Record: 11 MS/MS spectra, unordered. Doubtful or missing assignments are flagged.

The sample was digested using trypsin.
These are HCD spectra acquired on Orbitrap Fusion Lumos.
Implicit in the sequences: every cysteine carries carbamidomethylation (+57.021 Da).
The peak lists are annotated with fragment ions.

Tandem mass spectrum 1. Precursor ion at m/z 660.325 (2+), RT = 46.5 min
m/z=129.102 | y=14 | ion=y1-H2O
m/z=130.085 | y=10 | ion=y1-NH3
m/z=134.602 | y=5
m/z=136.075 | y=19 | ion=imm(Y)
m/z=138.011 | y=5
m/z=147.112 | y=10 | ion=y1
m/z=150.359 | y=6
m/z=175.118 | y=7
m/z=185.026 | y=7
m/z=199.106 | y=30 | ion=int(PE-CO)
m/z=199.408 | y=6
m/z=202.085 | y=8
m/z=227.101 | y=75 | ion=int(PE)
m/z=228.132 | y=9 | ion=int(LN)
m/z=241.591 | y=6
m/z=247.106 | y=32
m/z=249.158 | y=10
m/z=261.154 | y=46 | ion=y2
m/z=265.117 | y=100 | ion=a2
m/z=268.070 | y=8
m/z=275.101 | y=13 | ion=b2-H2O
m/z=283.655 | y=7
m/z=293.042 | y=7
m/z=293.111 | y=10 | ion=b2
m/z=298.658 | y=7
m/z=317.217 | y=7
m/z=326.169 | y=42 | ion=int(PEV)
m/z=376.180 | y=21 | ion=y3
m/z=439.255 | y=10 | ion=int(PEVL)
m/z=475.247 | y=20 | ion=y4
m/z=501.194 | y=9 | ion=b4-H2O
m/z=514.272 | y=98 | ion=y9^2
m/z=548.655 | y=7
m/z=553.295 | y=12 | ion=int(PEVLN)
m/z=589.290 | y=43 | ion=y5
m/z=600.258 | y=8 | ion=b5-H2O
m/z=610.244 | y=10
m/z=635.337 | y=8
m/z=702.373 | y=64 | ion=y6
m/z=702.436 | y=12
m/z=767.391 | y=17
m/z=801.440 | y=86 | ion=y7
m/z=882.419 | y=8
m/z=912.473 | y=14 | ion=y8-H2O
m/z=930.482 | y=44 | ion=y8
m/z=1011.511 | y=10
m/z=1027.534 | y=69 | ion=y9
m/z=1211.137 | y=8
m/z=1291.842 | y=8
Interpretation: EYPEVLNVDNK [0.99]
Theoretical neutral mass: 1318.6405 Da
Observed mass: 1318.635 Da
Order not shown by the fragments: E1-Y2

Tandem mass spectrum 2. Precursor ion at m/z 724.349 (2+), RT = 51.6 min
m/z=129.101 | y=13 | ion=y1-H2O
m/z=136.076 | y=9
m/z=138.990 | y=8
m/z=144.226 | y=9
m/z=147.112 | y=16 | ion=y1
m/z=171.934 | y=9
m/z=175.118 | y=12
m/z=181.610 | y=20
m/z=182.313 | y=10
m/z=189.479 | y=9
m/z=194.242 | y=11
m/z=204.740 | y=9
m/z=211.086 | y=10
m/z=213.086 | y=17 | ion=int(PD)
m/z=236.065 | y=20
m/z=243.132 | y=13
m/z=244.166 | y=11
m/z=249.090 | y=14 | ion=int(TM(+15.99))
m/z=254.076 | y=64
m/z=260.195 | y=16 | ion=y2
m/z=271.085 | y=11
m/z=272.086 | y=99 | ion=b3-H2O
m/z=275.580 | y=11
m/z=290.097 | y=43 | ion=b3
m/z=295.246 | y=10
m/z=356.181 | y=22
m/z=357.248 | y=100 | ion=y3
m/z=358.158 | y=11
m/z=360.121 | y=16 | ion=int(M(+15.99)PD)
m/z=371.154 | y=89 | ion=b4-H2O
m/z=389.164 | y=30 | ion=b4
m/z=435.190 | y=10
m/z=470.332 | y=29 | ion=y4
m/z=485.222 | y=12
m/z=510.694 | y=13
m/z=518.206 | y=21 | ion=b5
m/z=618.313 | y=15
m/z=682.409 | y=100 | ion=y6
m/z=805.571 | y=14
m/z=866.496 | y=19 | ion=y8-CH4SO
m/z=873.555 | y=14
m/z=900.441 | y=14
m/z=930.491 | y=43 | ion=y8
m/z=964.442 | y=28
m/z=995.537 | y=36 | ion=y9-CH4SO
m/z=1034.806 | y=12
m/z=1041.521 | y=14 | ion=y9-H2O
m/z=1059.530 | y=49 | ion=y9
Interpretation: (+27.99)-SSSVETM(+15.99)PDLPLK [0.85]
Theoretical neutral mass: 1446.6912 Da
Observed mass: 1446.683 Da
Order not shown by the fragments: S1-S3, T6-M7, P8-D9

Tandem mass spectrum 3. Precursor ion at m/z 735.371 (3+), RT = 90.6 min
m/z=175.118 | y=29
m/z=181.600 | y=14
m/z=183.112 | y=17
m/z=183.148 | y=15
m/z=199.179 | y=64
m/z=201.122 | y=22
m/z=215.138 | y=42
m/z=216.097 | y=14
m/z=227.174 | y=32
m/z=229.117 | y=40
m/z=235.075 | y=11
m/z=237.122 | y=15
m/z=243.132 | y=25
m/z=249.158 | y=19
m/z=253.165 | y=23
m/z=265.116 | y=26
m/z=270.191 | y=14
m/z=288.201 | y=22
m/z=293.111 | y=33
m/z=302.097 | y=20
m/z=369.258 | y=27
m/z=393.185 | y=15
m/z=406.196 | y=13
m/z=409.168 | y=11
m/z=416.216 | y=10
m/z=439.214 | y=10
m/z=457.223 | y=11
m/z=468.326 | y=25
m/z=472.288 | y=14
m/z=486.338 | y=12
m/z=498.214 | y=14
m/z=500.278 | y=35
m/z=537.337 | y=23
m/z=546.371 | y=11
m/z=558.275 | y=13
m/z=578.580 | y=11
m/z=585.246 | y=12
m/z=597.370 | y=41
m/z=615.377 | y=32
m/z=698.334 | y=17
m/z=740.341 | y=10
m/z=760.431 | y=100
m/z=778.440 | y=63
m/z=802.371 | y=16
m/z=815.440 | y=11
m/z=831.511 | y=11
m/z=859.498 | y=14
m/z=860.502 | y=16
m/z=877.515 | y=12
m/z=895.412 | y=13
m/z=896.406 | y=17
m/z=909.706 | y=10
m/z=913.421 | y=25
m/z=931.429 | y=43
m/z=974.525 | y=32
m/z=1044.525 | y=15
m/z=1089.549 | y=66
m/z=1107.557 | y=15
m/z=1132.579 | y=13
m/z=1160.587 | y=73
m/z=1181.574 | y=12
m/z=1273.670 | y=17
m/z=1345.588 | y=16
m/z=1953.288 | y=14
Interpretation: none found
Observed mass: 2203.091 Da

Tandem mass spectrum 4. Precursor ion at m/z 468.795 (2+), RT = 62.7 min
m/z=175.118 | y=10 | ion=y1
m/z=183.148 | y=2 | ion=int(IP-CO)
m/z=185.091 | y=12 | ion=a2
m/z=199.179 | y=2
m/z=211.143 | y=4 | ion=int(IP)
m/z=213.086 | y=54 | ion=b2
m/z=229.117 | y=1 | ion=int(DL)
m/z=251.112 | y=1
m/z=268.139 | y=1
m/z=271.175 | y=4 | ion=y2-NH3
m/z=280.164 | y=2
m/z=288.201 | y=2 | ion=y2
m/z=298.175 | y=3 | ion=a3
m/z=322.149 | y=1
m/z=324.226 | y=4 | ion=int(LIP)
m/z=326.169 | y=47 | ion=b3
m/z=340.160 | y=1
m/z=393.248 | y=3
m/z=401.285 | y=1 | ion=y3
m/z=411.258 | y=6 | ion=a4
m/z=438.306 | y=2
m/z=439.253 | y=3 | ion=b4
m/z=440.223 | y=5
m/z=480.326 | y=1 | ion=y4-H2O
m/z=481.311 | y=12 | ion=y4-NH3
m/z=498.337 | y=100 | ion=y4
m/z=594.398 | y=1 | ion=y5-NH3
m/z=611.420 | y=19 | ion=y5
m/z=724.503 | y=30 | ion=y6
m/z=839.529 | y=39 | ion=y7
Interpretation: PDLIPLLR [0.99]
Theoretical neutral mass: 935.5804 Da
Observed mass: 935.575 Da
Order not shown by the fragments: none

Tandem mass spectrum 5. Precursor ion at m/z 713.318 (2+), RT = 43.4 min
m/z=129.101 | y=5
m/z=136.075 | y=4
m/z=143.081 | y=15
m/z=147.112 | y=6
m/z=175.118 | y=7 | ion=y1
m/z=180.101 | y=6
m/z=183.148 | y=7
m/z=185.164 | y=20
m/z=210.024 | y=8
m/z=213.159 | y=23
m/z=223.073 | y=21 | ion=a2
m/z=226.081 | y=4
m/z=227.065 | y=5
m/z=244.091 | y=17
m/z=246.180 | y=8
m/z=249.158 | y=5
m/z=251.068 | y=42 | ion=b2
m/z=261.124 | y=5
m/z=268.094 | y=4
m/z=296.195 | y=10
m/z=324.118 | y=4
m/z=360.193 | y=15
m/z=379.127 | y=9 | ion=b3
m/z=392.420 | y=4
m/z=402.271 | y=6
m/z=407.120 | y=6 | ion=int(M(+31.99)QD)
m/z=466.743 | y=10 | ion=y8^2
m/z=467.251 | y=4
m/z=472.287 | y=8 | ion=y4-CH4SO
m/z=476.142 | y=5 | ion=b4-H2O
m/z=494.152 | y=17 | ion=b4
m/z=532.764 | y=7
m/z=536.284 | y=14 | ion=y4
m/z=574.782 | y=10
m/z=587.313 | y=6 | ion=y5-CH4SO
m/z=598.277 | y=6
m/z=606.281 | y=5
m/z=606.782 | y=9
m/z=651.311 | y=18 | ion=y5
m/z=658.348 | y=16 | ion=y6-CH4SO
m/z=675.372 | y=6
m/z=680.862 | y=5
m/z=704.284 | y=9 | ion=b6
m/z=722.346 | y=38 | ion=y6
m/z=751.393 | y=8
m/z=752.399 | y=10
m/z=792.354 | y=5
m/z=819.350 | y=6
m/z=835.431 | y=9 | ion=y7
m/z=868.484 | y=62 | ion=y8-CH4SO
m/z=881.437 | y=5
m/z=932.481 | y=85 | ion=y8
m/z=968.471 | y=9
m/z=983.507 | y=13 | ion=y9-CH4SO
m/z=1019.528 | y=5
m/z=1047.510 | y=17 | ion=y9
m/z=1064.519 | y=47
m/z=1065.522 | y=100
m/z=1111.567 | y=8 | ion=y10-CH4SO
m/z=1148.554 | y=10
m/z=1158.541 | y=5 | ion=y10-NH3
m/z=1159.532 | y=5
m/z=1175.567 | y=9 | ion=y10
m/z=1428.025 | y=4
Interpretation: SM(+31.99)QDPIADM(+15.99)LTR [0.85]
Theoretical neutral mass: 1424.6276 Da
Observed mass: 1424.621 Da
Order not shown by the fragments: S1-M2, M9-T11

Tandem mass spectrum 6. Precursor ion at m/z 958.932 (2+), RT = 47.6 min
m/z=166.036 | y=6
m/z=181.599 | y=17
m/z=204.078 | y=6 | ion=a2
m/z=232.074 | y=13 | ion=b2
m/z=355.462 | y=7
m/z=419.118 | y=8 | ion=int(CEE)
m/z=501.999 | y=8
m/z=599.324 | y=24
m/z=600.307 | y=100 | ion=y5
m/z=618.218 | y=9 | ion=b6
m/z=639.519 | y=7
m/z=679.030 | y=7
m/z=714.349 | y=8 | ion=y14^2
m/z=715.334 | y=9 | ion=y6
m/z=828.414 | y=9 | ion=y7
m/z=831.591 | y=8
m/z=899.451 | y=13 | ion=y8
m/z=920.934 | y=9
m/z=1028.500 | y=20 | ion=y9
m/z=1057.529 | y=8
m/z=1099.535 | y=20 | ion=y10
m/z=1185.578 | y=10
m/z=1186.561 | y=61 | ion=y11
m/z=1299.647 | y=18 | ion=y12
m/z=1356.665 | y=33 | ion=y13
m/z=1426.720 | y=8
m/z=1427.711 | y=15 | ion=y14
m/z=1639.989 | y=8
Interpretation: ACEEAGISAEAIDPQ(+0.98)QAR [0.50]; else ACEEAGISAEAIDPQQ(+0.98)AR [0.45]
These differ only in where the modification sits.
Observed mass: 1915.849 Da

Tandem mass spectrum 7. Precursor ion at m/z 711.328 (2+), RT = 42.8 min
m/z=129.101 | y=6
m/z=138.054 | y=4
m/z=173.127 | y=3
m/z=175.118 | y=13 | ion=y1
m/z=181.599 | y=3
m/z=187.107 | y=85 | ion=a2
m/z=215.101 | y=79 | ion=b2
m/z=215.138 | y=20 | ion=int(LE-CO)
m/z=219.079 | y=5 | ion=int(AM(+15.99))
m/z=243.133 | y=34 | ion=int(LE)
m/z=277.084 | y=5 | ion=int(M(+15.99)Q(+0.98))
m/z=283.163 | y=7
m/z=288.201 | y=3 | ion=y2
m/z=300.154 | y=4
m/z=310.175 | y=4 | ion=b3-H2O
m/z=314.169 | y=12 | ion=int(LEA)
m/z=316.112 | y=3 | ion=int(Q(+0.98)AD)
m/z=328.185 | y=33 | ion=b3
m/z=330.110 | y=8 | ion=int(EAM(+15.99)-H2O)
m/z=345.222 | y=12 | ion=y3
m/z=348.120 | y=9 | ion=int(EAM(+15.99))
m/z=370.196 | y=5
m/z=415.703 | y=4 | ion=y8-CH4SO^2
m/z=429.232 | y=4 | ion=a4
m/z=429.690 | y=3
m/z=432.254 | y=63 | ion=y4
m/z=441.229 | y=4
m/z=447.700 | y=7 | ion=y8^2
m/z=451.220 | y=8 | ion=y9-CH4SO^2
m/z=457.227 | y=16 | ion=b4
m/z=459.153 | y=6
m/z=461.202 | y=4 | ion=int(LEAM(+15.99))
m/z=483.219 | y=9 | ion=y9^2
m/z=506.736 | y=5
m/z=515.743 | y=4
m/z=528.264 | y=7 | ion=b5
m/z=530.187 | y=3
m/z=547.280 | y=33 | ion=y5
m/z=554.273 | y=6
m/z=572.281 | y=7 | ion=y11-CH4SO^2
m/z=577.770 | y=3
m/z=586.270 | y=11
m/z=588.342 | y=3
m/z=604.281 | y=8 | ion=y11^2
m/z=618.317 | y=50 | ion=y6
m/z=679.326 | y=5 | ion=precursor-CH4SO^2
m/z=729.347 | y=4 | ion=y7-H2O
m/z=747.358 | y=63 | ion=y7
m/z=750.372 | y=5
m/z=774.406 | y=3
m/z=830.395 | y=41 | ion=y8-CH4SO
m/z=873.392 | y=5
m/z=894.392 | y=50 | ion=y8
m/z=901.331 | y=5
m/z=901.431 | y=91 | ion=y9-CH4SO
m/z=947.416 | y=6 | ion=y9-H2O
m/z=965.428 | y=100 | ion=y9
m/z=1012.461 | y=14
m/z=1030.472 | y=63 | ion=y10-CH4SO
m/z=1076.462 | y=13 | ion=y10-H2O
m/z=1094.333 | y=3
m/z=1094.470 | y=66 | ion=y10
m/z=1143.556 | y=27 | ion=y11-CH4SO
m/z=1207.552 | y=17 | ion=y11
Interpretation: DVLEAM(+15.99)Q(+0.98)ADSGIR [0.99]
Theoretical neutral mass: 1420.6504 Da
Observed mass: 1420.641 Da
Order not shown by the fragments: D1-V2

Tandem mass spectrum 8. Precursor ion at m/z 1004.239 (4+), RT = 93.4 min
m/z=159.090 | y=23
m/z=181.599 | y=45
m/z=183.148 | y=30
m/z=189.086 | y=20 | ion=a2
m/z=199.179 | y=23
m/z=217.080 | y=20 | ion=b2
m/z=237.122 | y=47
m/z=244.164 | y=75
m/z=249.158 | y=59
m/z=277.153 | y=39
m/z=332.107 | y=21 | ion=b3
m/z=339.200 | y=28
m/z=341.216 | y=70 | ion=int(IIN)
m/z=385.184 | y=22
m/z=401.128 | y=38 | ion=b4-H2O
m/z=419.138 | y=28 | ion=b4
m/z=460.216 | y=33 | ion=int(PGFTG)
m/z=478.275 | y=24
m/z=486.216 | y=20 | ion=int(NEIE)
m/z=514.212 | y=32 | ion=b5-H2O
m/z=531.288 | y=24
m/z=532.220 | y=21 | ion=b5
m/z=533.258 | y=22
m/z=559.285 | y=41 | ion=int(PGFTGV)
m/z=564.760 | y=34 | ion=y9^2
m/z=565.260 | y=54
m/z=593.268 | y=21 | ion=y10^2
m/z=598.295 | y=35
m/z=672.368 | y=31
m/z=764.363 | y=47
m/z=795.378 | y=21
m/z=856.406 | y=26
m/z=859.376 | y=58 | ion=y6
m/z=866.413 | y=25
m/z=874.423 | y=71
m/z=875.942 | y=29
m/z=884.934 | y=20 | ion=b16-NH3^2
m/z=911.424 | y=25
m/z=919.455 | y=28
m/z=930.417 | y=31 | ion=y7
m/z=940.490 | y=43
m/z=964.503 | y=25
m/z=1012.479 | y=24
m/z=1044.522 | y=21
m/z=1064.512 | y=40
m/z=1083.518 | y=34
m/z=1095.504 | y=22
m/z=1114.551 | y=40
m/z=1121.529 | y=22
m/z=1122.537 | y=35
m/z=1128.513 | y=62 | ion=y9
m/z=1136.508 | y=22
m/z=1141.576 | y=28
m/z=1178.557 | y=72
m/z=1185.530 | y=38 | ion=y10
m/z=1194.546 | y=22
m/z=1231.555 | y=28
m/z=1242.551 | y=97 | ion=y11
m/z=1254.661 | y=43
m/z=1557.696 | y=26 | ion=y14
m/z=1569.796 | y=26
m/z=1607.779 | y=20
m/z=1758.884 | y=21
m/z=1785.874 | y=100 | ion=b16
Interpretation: SEDSIINEIEAIRDTVPGFTGVISDLGGPTANMYM(+31.99)LR [0.25]; else SEDSIINEIEAIRDTVPGFTGVISDLGGPTANM(+31.99)YMLR [0.10]
These differ only in where the modification sits.
Observed mass: 4012.927 Da

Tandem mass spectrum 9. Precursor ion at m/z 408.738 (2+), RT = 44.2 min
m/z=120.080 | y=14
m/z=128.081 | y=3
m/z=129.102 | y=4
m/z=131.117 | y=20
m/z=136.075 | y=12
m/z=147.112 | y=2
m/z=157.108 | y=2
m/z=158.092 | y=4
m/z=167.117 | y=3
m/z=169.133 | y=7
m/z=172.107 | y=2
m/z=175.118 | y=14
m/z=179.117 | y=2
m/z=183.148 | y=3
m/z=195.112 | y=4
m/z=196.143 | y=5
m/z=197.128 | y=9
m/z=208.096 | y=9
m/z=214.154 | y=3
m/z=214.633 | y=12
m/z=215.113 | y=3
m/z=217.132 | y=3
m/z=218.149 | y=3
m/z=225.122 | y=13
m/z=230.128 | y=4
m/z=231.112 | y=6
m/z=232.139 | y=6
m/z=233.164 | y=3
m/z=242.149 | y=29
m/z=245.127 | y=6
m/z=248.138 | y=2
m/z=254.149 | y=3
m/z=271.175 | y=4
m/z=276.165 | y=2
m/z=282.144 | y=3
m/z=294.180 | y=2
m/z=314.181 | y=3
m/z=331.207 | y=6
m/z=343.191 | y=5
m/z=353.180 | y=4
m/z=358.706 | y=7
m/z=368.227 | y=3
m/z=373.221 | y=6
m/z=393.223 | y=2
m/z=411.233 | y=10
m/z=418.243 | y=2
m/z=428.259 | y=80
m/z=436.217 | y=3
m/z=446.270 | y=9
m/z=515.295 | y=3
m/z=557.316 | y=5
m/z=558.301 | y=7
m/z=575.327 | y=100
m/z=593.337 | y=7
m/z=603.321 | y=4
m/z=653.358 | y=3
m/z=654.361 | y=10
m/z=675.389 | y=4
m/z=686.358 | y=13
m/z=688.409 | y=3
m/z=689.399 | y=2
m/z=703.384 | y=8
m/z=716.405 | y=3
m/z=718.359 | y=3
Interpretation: none found
Observed mass: 815.461 Da

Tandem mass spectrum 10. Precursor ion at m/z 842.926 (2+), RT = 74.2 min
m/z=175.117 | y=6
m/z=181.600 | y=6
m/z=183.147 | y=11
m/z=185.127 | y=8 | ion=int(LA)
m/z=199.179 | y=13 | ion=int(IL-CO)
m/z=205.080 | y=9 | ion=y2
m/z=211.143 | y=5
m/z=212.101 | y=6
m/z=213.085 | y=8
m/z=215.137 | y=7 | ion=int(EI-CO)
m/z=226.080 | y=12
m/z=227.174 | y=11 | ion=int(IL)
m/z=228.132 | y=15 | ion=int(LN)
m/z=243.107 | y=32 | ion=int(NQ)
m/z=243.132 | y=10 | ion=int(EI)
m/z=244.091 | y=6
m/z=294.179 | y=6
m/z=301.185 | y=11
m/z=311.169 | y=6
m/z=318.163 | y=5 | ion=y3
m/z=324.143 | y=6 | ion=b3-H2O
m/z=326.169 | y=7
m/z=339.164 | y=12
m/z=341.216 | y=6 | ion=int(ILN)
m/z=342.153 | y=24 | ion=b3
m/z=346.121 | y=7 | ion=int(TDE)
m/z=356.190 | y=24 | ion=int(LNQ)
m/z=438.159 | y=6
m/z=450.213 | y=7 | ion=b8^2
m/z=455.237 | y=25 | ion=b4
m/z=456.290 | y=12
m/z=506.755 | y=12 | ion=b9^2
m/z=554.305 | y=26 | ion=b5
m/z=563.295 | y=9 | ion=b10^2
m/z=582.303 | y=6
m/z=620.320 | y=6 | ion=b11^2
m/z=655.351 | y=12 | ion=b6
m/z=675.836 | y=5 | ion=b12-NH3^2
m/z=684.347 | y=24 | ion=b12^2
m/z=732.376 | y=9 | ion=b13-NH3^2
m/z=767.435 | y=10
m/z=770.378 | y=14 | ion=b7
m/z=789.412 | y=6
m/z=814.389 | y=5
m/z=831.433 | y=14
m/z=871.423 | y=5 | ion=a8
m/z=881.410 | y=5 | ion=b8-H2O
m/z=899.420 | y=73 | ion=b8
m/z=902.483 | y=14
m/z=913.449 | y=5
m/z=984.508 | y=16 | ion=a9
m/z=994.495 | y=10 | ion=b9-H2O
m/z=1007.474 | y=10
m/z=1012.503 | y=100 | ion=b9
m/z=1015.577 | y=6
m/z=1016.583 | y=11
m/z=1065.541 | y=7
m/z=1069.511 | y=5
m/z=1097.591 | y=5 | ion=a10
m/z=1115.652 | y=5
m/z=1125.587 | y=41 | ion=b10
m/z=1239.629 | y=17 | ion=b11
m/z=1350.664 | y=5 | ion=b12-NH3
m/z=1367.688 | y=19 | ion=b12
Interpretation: GFHLVTDEILNQLAD [0.99]
Theoretical neutral mass: 1683.8468 Da
Observed mass: 1683.837 Da
Order not shown by the fragments: G1-H3, A14-D15

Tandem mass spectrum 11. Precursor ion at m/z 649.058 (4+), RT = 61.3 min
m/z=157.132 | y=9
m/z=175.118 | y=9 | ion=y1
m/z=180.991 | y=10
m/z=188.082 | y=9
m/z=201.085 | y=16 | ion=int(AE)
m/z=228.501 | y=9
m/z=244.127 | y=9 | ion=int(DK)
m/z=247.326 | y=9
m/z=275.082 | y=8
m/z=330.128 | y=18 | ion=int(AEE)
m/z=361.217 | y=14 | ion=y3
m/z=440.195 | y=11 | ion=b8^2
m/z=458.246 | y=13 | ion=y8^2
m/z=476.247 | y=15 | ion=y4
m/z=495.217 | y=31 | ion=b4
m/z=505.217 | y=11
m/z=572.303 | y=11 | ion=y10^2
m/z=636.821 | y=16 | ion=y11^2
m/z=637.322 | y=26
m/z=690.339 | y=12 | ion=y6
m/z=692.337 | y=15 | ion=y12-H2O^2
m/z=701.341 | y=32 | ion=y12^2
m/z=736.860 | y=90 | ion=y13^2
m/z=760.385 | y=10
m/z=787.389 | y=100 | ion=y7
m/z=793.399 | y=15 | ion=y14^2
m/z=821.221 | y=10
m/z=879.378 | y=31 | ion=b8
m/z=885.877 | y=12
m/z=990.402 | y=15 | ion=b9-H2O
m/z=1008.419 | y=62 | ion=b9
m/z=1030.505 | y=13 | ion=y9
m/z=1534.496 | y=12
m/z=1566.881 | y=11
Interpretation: LDHEPSAEEIAEQ(+0.98)LDKPVDDVSR [0.98]
Theoretical neutral mass: 2592.2191 Da
Observed mass: 2592.203 Da
Order not shown by the fragments: L1-E4, P5-E8, V18-D19, V21-S22